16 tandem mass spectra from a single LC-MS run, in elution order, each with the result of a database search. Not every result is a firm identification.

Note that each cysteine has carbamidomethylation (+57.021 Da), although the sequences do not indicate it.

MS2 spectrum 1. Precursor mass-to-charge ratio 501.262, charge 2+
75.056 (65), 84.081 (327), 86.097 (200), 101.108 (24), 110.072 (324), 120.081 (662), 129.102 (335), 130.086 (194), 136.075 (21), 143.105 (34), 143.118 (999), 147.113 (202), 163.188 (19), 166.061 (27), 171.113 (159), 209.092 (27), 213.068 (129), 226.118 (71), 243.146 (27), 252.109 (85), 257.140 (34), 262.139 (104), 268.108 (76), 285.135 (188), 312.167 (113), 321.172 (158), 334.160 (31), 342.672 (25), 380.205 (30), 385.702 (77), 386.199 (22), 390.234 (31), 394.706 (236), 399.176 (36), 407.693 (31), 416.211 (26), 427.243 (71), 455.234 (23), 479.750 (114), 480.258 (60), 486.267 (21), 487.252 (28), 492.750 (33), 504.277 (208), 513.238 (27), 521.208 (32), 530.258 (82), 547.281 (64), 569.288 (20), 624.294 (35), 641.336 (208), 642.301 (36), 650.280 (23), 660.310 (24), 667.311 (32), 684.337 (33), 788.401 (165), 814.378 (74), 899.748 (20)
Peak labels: 147.113: y1 +K | 262.139: y2 +D | 390.234: y3 +K | 504.277: y4 +N | 641.336: y5 +H | 321.172: y5(2+) | 788.401: y6 +F | 394.706: y6(2+) | 129.102: y1-H2O | 130.086: y1-NH3 | 486.267: y4-H2O | 487.252: y4-NH3 | 312.167: y5-H2O(2+) | 385.702: y6-H2O(2+) | 492.750: precursor-NH3(2+) | 243.146: int. NK | 252.109: int. HN | 257.140: int. FH-CO | 285.135: int. FH | 380.205: int. HNK | 399.176: int. FHN | 84.081: immonium K-NH3 | 86.097: immonium L/I | 101.108: immonium K | 110.072: immonium H | 120.081: immonium F
Best candidate: [+43.0058]-GIFHNKDK
Confidence in the match: 0.75
Other possibilities: GIFHNK[+43.0058]DK - 0.05
The fragments leave the site open.

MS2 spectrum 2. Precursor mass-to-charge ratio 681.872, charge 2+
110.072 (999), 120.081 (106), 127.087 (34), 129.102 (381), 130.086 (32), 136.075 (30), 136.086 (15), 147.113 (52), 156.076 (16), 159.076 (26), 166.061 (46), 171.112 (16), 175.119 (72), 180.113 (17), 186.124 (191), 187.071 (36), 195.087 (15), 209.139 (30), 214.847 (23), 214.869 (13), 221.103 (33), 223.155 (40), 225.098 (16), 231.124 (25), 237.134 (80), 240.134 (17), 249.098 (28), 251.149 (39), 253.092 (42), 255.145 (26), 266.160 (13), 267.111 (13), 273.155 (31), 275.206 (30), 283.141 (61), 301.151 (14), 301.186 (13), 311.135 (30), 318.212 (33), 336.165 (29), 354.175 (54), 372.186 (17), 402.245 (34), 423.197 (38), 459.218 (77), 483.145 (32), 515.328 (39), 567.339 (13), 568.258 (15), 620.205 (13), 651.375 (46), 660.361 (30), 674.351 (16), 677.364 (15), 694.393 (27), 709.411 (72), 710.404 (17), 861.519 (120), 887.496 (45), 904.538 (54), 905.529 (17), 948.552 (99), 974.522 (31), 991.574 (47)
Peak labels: 147.113: y1 +K | 318.212: y2 +K[+43.0058] | 694.393: y5 +TFQ | 904.538: y7 +PI | 991.574: y8 +S | 187.071: b2 +AD | 372.186: b4 +GK | 459.218: b5 +S | 129.102: y1-H2O | 130.086: y1-NH3 | 301.186: y2-NH3 | 677.364: y5-NH3 | 887.496: y7-NH3 | 974.522: y8-NH3 | 354.175: b4-H2O | 159.076: a2 | 120.081: immonium F
Best candidate: ADGKSPITFQK[+43.0058]K
Confidence in the match: 0.80

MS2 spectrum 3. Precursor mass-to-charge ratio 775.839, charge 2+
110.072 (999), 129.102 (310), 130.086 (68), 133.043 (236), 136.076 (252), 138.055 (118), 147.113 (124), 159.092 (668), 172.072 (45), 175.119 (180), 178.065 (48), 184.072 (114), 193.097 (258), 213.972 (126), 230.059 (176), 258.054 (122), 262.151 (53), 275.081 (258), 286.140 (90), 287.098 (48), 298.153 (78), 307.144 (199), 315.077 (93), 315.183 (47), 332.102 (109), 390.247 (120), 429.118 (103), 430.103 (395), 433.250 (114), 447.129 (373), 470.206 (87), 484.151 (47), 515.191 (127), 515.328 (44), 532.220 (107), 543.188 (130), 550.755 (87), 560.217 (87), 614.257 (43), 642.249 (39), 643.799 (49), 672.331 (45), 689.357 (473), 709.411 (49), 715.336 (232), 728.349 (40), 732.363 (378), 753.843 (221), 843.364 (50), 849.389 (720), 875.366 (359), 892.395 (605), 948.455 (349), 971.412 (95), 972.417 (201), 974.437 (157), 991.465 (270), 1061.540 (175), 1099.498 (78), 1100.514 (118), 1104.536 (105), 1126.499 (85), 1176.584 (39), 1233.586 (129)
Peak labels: 175.119: y1 +R | 262.151: y2 +S | 433.250: y3 +K[+43.0058] | 732.363: y6 +PSD | 892.395: y7 +C | 991.465: y8 +V | 275.081: b2 +CN | 332.102: b3 +G | 447.129: b4 +D | 560.217: b5 +L | 715.336: y6-NH3 | 875.366: y7-NH3 | 974.437: y8-NH3 | 258.054: b2-NH3 | 315.077: b3-NH3 | 429.118: b4-H2O | 430.103: b4-NH3 | 543.188: b5-NH3 | 642.249: b6-NH3 | 133.043: a1 | 532.220: a5 | 286.140: int. GDL | 287.098: int. NGD
Best candidate: CNGDLVCPSDK[+43.0058]SR
Confidence in the match: 0.85
Share of listed intensity explained: 39%; From protein: Uncharacterized protein (DPMN_031327, A0A9D4RIZ7); Position in protein: 30-42; Order not shown by the fragments: C1-N2, P8-D10

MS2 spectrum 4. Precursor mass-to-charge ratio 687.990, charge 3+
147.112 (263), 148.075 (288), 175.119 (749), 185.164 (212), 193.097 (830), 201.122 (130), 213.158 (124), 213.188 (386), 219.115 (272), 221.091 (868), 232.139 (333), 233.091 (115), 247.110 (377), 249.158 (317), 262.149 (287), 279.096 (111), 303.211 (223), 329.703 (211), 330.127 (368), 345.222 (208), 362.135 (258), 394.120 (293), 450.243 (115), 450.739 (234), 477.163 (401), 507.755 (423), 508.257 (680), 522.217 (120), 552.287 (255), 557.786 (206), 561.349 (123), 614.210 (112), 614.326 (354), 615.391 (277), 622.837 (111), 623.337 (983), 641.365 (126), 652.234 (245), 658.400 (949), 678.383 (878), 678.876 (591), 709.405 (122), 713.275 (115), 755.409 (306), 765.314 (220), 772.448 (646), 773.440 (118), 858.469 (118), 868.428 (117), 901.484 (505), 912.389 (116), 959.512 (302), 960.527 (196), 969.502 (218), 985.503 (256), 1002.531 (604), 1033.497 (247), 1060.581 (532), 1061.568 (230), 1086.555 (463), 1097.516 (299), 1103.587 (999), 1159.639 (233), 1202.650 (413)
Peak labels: 175.119: y1 +R | 303.211: y2 +K | 561.349: y4 +SK[+43.0058] | 658.400: y5 +P | 329.703: y5(2+) | 772.448: y6 +N | 901.484: y7 +E | 1002.531: y8 +T | 1103.587: y9 +T | 552.287: y9(2+) | 1202.650: y10 +V | 221.091: b2 +YG | 614.210: b5 +YDD | 713.275: b6 +V | 641.365: y5-NH3 | 755.409: y6-NH3 | 985.503: y8-NH3 | 1086.555: y9-NH3 | 193.097: a2 | 201.122: int. VT | 219.115: int. VM[+15.9949]-CO | 247.110: int. VM[+15.9949] | 279.096: int. YD | 362.135: int. DVM[+15.9949] | 477.163: int. DDVM[+15.9949]
Best candidate: YGYDDVM[+15.9949]VTTENPSK[+43.0058]KR
Confidence in the match: 0.85
Other possibilities: YGYDDVM[+15.9949]VTTENPSKK[+43.0058]R - 0.05
The fragments leave the site open.
Share of listed intensity explained: 47%; From protein: Vitellogenin domain-containing protein (DPMN_192633, A0A9D4BFA6); Position in protein: 963-979; Order not shown by the fragments: Y1-G2, Y3-D5, S14-K15

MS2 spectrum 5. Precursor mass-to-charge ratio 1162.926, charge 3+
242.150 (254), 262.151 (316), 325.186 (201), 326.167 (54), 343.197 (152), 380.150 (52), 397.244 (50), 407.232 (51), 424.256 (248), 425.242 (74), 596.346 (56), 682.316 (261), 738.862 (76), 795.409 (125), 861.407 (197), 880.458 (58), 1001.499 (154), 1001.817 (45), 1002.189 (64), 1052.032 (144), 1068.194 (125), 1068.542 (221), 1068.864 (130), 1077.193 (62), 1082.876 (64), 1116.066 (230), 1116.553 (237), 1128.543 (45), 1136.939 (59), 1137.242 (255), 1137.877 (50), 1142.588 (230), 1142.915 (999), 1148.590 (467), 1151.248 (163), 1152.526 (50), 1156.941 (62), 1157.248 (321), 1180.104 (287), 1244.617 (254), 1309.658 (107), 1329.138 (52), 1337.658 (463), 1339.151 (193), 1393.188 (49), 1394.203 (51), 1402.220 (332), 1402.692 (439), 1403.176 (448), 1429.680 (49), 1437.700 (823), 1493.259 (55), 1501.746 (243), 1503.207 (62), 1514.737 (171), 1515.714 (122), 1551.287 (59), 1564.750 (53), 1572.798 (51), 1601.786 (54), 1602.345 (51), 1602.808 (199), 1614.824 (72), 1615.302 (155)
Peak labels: 262.151: y2 +SR | 861.407: y8 | 682.316: y12(2+) | 738.862: y13(2+) +I | 795.409: y14(2+) +L | 880.458: y16(2+) +AV | 1001.499: y18(2+) +NQ | 1052.032: y19(2+) +T | 1116.066: y20(2+) +Q | 1180.104: y21(2+) +K | 1244.617: y22(2+) +E | 1337.658: y24(2+) +GE | 1437.700: y26(2+) +AE | 1572.798: y28(2+) +VK[+43.0058] | 242.150: b2 +QL | 343.197: b3 +T | 407.232: b7(2+) | 1128.543: b10 +GEE | 1329.138: y24-NH3(2+) | 1393.188: y25-H2O(2+) | 1514.737: y27-NH3(2+) | 1614.824: y29-NH3(2+) | 325.186: b3-H2O | 326.167: b3-NH3 | 424.256: b4-H2O | 425.242: b4-NH3 | 596.346: b5-NH3 | 1156.941: precursor-H2O(3+) | 1157.248: precursor-NH3(3+)
Best candidate: QLTVK[+43.0058]AEGEEKQTNQAVLISMQRPGSQTESR
Confidence in the match: 0.90
Share of listed intensity explained: 47%; From protein: Uncharacterized protein (DPMN_108715, A0A9D4K9F4); Position in protein: 920-950; Order not shown by the fragments: Q1-L2, V4-K5, A6-E7, G8-E9, N14-Q15, A16-V17, S20-R23, P24-E29, S30-R31

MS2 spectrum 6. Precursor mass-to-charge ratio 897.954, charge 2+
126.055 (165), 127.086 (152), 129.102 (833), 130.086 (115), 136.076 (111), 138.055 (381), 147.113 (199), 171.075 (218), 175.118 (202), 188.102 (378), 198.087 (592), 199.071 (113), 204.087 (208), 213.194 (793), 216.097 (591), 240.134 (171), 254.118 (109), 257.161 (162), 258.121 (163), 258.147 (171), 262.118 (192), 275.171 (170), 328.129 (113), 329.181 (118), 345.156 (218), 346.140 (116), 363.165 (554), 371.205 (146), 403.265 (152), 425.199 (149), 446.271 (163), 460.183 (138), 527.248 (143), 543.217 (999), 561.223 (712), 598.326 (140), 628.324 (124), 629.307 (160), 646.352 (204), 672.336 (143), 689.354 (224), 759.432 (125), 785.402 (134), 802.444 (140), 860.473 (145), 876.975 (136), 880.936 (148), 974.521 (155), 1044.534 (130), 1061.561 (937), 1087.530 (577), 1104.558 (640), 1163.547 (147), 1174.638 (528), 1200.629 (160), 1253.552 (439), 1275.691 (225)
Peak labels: nothing assigned
Best candidate: no reliable match

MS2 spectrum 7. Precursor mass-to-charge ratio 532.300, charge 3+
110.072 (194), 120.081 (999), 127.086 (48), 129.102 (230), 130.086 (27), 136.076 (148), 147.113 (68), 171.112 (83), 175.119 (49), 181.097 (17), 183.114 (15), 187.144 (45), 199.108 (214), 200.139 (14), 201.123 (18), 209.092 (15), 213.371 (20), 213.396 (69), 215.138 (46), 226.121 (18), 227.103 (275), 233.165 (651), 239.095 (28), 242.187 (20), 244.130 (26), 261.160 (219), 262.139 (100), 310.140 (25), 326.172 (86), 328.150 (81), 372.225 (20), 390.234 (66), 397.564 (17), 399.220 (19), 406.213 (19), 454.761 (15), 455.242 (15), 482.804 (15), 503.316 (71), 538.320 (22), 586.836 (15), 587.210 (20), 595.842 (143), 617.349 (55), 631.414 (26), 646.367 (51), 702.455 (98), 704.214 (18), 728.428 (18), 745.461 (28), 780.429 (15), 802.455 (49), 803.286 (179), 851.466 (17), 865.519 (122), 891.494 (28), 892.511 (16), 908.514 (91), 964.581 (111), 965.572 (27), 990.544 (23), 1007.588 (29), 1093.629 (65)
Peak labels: nothing assigned
Best candidate: no confident match

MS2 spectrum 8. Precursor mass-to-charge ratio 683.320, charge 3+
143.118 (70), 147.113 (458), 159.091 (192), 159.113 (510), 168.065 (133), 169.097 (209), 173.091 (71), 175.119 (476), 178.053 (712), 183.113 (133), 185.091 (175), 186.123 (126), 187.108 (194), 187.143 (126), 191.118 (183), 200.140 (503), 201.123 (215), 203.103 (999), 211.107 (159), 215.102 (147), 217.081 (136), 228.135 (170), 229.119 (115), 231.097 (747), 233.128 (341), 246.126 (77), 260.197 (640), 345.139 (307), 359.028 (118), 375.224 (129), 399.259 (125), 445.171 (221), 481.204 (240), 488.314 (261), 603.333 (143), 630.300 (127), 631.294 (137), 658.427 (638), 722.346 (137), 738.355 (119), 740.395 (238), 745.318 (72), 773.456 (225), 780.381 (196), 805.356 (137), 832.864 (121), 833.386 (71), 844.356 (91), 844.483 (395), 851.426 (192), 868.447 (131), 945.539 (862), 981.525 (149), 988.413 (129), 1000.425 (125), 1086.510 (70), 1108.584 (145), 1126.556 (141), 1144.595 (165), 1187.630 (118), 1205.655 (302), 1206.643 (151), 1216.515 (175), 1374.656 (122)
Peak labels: 147.113: y1 +K | 260.197: y2 +L | 375.224: y3 +D | 488.314: y4 +I | 603.333: y5 +D | 740.395: y6 +H | 868.447: y7 +Q | 981.525: y8 +L | 1144.595: y9 +Y | 1374.656: y11 +N[+0.9840]D | 738.355: y12(2+) +T | 231.097: b2 +TE | 345.139: b3 +N | 851.426: y7-NH3 | 203.103: a2 | 481.204: int. HDID
Best candidate: TENLDTN[+0.9840]DYLQHDIDLK
Confidence in the match: 0.95
Share of listed intensity explained: 33%; From protein: Sushi domain-containing protein (DPMN_152131, A0A9D4J3L5); Position in protein: 193-209; Order not shown by the fragments: T1-E2, L4-D5, N7-D8

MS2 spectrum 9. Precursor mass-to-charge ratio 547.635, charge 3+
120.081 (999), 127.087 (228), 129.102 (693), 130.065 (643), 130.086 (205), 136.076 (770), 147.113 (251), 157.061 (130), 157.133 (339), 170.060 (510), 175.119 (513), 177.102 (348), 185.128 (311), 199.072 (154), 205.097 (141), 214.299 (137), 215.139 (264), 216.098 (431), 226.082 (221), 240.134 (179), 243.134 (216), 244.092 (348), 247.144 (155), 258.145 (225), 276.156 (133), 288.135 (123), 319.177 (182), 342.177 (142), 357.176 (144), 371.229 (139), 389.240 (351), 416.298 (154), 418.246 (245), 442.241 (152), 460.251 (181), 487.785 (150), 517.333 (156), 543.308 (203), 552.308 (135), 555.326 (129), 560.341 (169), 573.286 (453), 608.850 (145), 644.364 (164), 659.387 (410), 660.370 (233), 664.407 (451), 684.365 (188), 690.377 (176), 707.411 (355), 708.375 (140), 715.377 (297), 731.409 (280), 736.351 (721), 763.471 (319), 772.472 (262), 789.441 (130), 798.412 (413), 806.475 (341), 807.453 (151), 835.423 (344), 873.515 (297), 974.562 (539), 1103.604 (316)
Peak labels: 147.113: y1 +K | 276.156: y2 +E | 389.240: y3 +I | 560.341: y4 +K[+43.0058] | 707.411: y5 +F | 806.475: y6 +V | 371.229: b3 +KLE | 573.286: b5 +SD | 736.351: b6 +Y | 835.423: b7 +V | 129.102: y1-H2O | 130.086: y1-NH3 | 258.145: y2-H2O | 543.308: y4-NH3 | 690.377: y5-NH3 | 418.246: int. VFK[+43.0058] | 120.081: immonium F | 136.076: immonium Y
Best candidate: KLESDYVVFK[+43.0058]IEK
Confidence in the match: 0.90
Share of listed intensity explained: 37%; From protein: ADF-H domain-containing protein (DPMN_093834, A0A9D4R1D6); Position in protein: 23-35; Order not shown by the fragments: K1-E3, S4-D5

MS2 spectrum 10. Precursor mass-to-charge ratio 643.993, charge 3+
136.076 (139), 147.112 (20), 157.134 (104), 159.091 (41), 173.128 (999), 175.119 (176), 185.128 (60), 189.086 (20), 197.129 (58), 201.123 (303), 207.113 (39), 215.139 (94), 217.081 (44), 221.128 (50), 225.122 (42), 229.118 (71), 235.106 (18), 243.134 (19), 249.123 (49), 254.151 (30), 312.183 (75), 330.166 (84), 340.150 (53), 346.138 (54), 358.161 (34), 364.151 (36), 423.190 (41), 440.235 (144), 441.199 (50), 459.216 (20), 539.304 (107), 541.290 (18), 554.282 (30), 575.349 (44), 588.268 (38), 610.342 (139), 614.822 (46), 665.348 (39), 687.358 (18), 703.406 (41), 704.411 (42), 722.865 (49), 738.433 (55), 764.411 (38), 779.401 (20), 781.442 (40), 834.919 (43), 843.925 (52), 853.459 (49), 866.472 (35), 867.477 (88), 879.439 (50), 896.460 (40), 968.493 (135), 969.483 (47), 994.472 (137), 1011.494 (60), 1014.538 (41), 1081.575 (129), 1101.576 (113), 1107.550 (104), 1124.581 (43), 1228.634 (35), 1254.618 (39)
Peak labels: nothing assigned
Best candidate: none found

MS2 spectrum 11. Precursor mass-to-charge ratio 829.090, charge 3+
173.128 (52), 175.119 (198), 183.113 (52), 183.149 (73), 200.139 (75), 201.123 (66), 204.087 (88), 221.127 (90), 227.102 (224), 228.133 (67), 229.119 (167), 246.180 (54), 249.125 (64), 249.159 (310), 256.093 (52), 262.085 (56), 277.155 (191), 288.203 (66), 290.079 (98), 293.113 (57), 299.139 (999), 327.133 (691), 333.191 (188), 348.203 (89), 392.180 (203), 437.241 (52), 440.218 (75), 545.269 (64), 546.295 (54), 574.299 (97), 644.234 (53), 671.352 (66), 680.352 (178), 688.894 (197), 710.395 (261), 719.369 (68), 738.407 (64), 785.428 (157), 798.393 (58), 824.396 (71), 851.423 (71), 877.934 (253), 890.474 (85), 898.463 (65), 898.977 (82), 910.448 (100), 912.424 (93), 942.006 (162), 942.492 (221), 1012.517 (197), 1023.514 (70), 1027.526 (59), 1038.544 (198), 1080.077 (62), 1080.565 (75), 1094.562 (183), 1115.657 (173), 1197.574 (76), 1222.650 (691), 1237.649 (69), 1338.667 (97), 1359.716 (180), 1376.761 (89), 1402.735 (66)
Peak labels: 333.191: y2 +WK | 545.269: y4 +PD | 1012.517: y8 | 1222.650: y10 +PL | 1359.716: y11 +H | 680.352: y11(2+) | 785.428: y13(2+) +PI | 898.463: y15(2+) +PE | 942.006: y16(2+) +S | 1023.514: y17(2+) +Y | 1080.077: y18(2+) +L | 327.133: b2 +YY | 440.218: b3 +L | 671.352: y11-H2O(2+) | 299.139: a2 | 227.102: int. PE | 249.159: int. YL-CO | 277.155: int. YL | 348.203: int. PIH | 437.241: int. PEPI | 574.299: int. PEPIH
Best candidate: YYLYSPEPIHPLPDRVPDWK
Confidence in the match: 0.99
Share of listed intensity explained: 52%; From protein: Acetyl-CoA hydrolase (DPMN_118907, A0A9D4GI90); Position in protein: 26-45; Order not shown by the fragments: P6-E7, P8-I9, P11-L12, P13-V16, P17-D18, W19-K20

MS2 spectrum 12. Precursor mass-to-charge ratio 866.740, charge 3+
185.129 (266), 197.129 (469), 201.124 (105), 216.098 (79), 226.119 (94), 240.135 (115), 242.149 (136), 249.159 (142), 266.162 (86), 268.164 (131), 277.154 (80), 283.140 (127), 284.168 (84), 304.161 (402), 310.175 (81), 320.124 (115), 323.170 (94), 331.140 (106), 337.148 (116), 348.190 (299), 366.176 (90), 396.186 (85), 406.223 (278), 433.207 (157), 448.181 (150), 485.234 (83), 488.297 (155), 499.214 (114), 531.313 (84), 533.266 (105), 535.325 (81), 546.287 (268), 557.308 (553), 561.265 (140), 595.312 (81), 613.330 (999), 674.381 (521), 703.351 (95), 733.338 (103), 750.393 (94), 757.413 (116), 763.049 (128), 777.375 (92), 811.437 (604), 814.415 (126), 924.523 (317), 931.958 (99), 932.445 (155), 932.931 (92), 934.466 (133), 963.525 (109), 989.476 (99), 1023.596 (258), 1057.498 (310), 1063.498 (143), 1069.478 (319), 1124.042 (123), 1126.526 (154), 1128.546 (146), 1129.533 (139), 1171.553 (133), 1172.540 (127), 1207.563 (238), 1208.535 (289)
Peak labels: 304.161: y2 +ER | 433.207: y3 +E | 546.287: y4 +L | 674.381: y5 +K | 811.437: y6 +H | 406.223: y6(2+) | 924.523: y7 +I | 1023.596: y8 +V | 931.958: y16(2+) | 989.476: y17(2+) +D | 1069.478: y18(2+) +C | 1207.563: y20(2+) +YI | 185.129: b2 +AI | 348.190: b3 +Y
Best candidate: AIYICDGSQDEATEVIHKLEER with a sodium ion in place of a proton (+21.982 Da) (unlocalised)
Confidence in the match: 0.90
From protein: phosphoenolpyruvate carboxykinase (GTP) (DPMN_174514, A0A9D4E6I1); Position in protein: 60-81

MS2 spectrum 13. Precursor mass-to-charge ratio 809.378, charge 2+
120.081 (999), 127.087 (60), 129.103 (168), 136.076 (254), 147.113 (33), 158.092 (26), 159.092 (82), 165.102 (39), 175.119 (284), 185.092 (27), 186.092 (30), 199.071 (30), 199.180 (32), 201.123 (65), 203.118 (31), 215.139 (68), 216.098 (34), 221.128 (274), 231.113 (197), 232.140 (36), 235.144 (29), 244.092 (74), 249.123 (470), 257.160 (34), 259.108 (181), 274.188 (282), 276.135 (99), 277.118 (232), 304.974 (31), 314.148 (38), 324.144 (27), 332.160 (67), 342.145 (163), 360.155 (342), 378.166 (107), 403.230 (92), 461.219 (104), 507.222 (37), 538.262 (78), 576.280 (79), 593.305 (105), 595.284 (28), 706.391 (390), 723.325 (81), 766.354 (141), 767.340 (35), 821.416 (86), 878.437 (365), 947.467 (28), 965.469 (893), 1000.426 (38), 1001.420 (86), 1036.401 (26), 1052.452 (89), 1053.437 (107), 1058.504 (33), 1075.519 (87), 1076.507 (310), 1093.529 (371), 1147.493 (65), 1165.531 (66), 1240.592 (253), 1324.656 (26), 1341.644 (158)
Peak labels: 175.119: y1 +R | 274.188: y2 +V | 403.230: y3 +E | 593.305: y4 +W[+3.9949] | 706.391: y5 +L | 821.416: y6 +D | 878.437: y7 +G | 965.469: y8 +S | 1093.529: y9 +Q | 1240.592: y10 +F | 1341.644: y11 +T | 277.118: b2 +EF | 378.166: b3 +T | 158.092: y1-NH3 | 257.160: y2-NH3 | 576.280: y4-NH3 | 947.467: y8-H2O | 1075.519: y9-H2O | 1076.507: y9-NH3 | 538.262: y9-H2O(2+) | 259.108: b2-H2O | 360.155: b3-H2O | 507.222: b4-H2O | 249.123: a2 | 216.098: int. QS | 276.135: int. FQ | 120.081: immonium F | 159.092: immonium W
Best candidate: EFTFQSGDLW[+3.9949]EVR
Confidence in the match: 0.90
Share of listed intensity explained: 71%; From protein: Calponin-homology (CH) domain-containing protein (DPMN_010357, A0A9D4S1G5); Position in protein: 116-128; Order not shown by the fragments: E1-F2

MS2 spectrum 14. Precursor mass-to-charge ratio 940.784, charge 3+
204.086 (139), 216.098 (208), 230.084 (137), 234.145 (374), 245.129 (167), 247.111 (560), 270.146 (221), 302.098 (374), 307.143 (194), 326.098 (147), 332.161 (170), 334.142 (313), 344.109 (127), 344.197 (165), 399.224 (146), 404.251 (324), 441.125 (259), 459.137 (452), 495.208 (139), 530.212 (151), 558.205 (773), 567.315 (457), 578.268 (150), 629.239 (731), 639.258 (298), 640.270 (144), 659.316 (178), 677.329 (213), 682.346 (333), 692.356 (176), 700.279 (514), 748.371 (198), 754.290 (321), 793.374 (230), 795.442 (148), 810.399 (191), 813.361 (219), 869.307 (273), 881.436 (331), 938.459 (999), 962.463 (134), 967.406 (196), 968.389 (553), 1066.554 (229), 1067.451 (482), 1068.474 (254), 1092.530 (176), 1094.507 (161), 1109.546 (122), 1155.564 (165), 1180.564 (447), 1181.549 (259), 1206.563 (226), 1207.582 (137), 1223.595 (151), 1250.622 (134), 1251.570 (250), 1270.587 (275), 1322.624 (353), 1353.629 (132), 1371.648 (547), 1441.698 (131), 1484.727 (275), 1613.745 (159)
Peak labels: 234.145: y2 +SK | 404.251: y4 +GL | 567.315: y5 +Y | 682.346: y6 +D | 810.399: y7 +Q | 881.436: y8 +A | 938.459: y9 +G | 1109.546: y10 +K[+43.0058] | 1223.595: y11 +N | 1484.727: y13 +NF | 1613.745: y14 +E | 247.111: b2 +VM[+15.9949] | 334.142: b3 +S | 578.268: b5 +PF | 677.329: b6 +V | 748.371: b7 +A | 1094.507: b10 +MTN | 1207.582: b11 +I | 793.374: y7-NH3 | 1092.530: y10-NH3 | 1206.563: y11-NH3 | 1353.629: y12-NH3 | 270.146: b3-CH4SO | 659.316: b6-H2O | 962.463: b9-H2O | 332.161: int. SPF | 344.197: int. PFV
Best candidate: VM[+15.9949]SPFVAMTNIENFNK[+43.0058]GAQDYGLSK
Confidence in the match: 0.90
Share of listed intensity explained: 40%; From protein: Calponin-homology (CH) domain-containing protein (DPMN_010357, A0A9D4S1G5); Position in protein: 91-115; Order not shown by the fragments: V1-M2, P4-F5, M8-N10, N13-F14, G22-L23, S24-K25

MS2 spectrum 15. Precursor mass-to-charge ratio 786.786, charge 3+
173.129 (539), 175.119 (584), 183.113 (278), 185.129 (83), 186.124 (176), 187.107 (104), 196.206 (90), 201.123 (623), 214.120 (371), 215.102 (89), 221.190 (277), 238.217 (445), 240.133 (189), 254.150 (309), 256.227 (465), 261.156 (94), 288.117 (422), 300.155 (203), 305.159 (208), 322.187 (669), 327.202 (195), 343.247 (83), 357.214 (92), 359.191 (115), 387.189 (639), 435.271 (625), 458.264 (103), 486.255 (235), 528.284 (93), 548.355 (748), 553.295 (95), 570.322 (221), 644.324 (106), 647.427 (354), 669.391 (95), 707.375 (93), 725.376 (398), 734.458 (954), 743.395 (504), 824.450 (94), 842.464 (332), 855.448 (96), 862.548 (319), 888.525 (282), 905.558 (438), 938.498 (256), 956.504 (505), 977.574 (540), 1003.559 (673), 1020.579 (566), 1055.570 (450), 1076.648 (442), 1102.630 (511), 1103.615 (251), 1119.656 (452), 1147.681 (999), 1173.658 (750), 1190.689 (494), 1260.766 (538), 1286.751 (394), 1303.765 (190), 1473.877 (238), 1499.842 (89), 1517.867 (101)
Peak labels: 175.119: y1 +R | 322.187: y2 +F | 435.271: y3 +L | 548.355: y4 +L | 647.427: y5 +V | 734.458: y6 +S | 905.558: y7 +K[+43.0058] | 1020.579: y8 +D | 1119.656: y9 +V | 1190.689: y10 +A | 1303.765: y11 +L | 201.123: b2 +VT | 387.189: b4 +AD | 486.255: b5 +V | 743.395: b8 +GSL | 842.464: b9 +V | 956.504: b10 +N | 1055.570: b11 +V | 305.159: y2-NH3 | 888.525: y7-NH3 | 1003.559: y8-NH3 | 1102.630: y9-NH3 | 1173.658: y10-NH3 | 1286.751: y11-NH3 | 1499.842: y13-NH3 | 977.574: y18-H2O(2+) | 183.113: b2-H2O | 254.150: b3-H2O | 725.376: b8-H2O | 824.450: b9-H2O | 938.498: b10-H2O | 173.129: a2 | 359.191: a4 | 458.264: a5 | 185.129: int. LA | 186.124: int. VN-CO | 187.107: int. SV | 214.120: int. VN | 215.102: int. DV | 288.117: int. TAD | 327.202: int. LVN | 357.214: int. VGSL
Best candidate: VTADVGSLVNVLAVDK[+43.0058]SVLLFR
Confidence in the match: 0.90
Share of listed intensity explained: 75%; From protein: Uncharacterized protein (DPMN_108715, A0A9D4K9F4); Position in protein: 625-646; Order not shown by the fragments: V1-T2, A3-D4, G6-L8

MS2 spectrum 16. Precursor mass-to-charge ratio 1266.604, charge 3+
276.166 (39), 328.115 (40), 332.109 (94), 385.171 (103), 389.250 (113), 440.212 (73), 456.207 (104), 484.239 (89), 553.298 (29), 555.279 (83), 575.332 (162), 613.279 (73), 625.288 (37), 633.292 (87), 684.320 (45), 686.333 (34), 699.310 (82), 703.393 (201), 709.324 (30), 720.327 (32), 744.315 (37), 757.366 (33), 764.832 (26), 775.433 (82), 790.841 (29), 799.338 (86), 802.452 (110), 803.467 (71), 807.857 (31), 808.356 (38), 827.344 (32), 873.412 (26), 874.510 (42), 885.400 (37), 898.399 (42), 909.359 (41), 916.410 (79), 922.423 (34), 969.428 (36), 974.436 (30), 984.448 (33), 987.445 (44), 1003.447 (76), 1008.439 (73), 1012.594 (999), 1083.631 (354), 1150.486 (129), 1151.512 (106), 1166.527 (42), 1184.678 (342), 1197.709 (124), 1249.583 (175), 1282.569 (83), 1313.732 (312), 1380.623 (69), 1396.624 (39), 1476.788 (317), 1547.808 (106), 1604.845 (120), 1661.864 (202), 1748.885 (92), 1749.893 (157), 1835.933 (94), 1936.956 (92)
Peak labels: 276.166: y2 +TR | 389.250: y3 +L | 575.332: y4 +W | 703.393: y5 +Q | 802.452: y6 +V | 1012.594: y8 +PI | 1083.631: y9 +A | 1184.678: y10 +T | 1313.732: y11 +E | 1476.788: y12 +Y | 1547.808: y13 +A | 1604.845: y14 +G | 1661.864: y15 +G | 1748.885: y16 +S | 1835.933: y17 +S | 1936.956: y18 +T | 456.207: b5 | 555.279: b6 +V | 684.320: b7 +E | 916.410: b9 +MT | 987.445: b10 +A | 1249.583: b12 +YV | 1380.623: b13 +M | 898.399: b9-H2O | 969.428: b10-H2O | 385.171: int. PSAE | 484.239: int. PSAEV | 613.279: int. PSAEVE | 1749.893: y16 13C
Best candidate: APSAEVEMTAYVMM[+15.9949]SMLTSSGGAYETAPIVQWLTR via the M+3 peak
Confidence in the match: 0.45
Other possibilities: APSAEVEMTAYVMMSM[+15.9949]LTSSGGAYETAPIVQWLTR via the M+3 peak - 0.40; APSAEVEMTAYVM[+15.9949]MSMLTSSGGAYETAPIVQWLTR via the M+3 peak - 0.15
The fragments leave the site open.
From protein: Alpha-2-macroglobulin (DPMN_107739, A0A9D4K7I7); Position in protein: 1345-1379

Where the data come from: Sample species: Dreissena polymorpha. The proteins had been digested by trypsin. Mass spectrometer: Q Exactive HF.